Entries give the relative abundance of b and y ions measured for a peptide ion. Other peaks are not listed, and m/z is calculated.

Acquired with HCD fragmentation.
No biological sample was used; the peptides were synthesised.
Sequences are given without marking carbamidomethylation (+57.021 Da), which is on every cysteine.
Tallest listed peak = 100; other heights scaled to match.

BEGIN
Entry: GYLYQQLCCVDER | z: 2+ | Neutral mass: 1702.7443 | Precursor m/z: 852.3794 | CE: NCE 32
       mz Abundance assignment
=============================
  175.119        44        y1
  221.092        77        b2
  304.162       100        y2
  334.176        71        b3
  419.188        22        y3
  497.239         9        b4
  678.288        40        y5
  753.357         7        b6
  838.318        95        y6
  866.441         6        b7
  951.402        84        y7
 1079.461        93        y8
 1207.519        72        y9
 1370.583        63       y10
 1483.667         7       y11
END

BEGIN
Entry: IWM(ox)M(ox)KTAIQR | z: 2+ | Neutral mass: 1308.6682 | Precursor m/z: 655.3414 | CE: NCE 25
       mz Abundance assignment
=============================
  175.119        19        y1
  300.171        27        b2
  303.178        14        y2
  416.262         4        y3
  447.206        12        b3
  447.714         4      b7^2
  487.299        16        y4
  505.760       100      y8^2
  588.346        45        y5
  594.241         4        b4
  598.799        88      y9^2
  716.441        19        y6
  722.336         7        b5
  823.384         9        b6
  863.477        33        y7
 1007.505         6        b8
 1010.512        27        y8
 1135.564         9        b9
END

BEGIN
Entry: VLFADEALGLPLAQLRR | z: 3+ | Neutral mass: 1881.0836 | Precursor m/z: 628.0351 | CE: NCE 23
       mz Abundance assignment
=============================
  213.160        23        b2
  360.228         5        b3
  431.265         2        b4
  512.325         7      y9^2
  568.867         5     y10^2
  604.385         6     y11^2
  668.907         7     y12^2
  726.420        23     y13^2
  761.939        32     y14^2
  835.473       100     y15^2
  892.015         5     y16^2
END

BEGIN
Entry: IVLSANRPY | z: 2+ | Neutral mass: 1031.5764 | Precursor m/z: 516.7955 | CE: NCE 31
       mz Abundance assignment
=============================
  182.081         5        y1
  213.160        57        b2
  279.134        11        y2
  326.244         4        b3
  410.719         4      y7^2
  435.235         2        y3
  549.278        18        y4
  620.315        18        y5
  707.347        59        y6
  754.457         2        b7
  820.431       100        y7
  919.500         8        y8
END

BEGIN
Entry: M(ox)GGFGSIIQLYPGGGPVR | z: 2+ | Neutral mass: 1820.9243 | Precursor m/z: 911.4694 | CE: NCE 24
       mz Abundance assignment
=============================
  175.119         9        y1
  205.064         6        b2
  262.086         6        b3
  371.240         2        y3
  409.154         4        b4
  466.175         6        b5
  485.283         2        y5
  553.208         6        b6
  639.357       100        y7
  666.292         9        b7
  779.376        13        b8
  802.421        57        y8
  907.434         7        b9
  915.505        24        y9
 1020.518        20       b10
 1043.563        33       y10
 1156.647        35       y11
 1183.582        20       b11
 1269.731         7       y12
 1356.763         4       y13
 1394.677         2       b14
 1413.785        13       y14
 1560.853         4       y15
END

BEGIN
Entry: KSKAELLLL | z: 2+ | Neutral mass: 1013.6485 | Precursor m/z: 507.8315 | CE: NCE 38
       mz Abundance assignment
=============================
  132.102        36        y1
  216.134         7        b2
  245.186        40        y2
  329.200        12      b6^2
  344.229         9        b3
  385.742         8      b7^2
  415.266         6        b4
  544.309        22        b5
  657.393        68        b6
  770.477       100        b7
  883.561        11        b8
END

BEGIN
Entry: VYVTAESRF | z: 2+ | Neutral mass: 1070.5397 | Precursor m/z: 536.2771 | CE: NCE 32
       mz Abundance assignment
=============================
  166.086         2        y1
  263.139       100        b2
  322.187         1        y2
  355.677         2      y6^2
  362.207         7        b3
  409.219        22        y3
  463.255         2        b4
  538.262        16        y4
  609.299        35        y5
  710.347        99        y6
  809.415        95        y7
  972.479        15        y8
END

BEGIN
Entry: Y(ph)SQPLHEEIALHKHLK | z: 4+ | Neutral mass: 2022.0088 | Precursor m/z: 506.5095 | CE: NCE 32
       mz Abundance assignment
=============================
  147.113        45        y1
  260.197        31        y2
  331.069        26        b2
  331.708        17      y5^2
  397.256        22        y3
  423.769        12      y7^2
  452.258        45     y11^3
  459.128        25        b3
  489.953        24     y12^3
  522.303       100     y13^3
  525.351        20        y4
  609.354        26     y10^2
  662.410        21        y5
  677.883        65     y11^2
  734.425        16     y12^2
  775.494        10        y6
  782.952        66     y13^2
  846.531        10        y7
 1088.657         8        y9
 1217.700        10       y10
END

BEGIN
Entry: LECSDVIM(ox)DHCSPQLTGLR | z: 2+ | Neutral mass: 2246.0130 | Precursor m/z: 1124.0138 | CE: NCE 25
       mz Abundance assignment
=============================
  175.119        50        y1
  345.224        67        y3
  446.272        50        y4
  559.356        17        y5
  605.224        33        b5
  704.292        50        b6
  772.371        17     y13^2
  784.468       100        y7
  817.376        17        b7
  821.906        50     y14^2
  871.500        83        y8
 1002.950        17     y17^2
 1031.530        67        y9
 1079.438        33        b9
 1168.589        67       y10
 1216.497        17       b10
 1283.616        33       y11
 1430.651        33       y12
END

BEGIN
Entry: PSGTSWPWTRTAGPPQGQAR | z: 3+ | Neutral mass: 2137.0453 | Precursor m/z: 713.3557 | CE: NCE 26
       mz Abundance assignment
=============================
  175.119         3        y1
  185.092         9        b2
  242.114         3        b3
  343.161         8        b4
  377.204         5      y7^2
  405.714         1      y8^2
  430.193         4        b5
  578.780         2     b10^2
  616.273        10        b6
  620.331         2     y12^2
  664.823         4     b12^2
  693.333         4     b13^2
  753.400         6        y7
  761.897       100     y14^2
  810.422         7        y8
  854.416         4     b16^2
  854.937        23     y15^2
  898.453        28     y16^2
  948.977         7     y17^2
  977.488        39     y18^2
 1021.004        40     y19^2
END

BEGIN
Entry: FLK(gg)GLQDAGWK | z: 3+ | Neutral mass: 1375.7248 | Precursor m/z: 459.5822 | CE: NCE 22
       mz Abundance assignment
=============================
  147.113         7        y1
  252.152         3      b3^2
  261.160        22        b2
  288.642         4      y5^2
  333.192         3        y2
  337.205        13      b5^2
  352.672        16      y6^2
  390.214        25        y3
  401.235        20      b6^2
  409.214         2      y7^2
  437.725         3      y8^2
  458.748        13      b7^2
  461.251        33        y4
  494.267         3      b8^2
  503.298         8        b3
  558.793        87      y9^2
  560.319         7        b4
  576.278       100        y5
  615.336        16     y10^2
  673.403        24        b5
  704.336        32        y6
  801.462         3        b6
  817.420         1        y7
  874.442         7        y8
  916.489         2        b7
END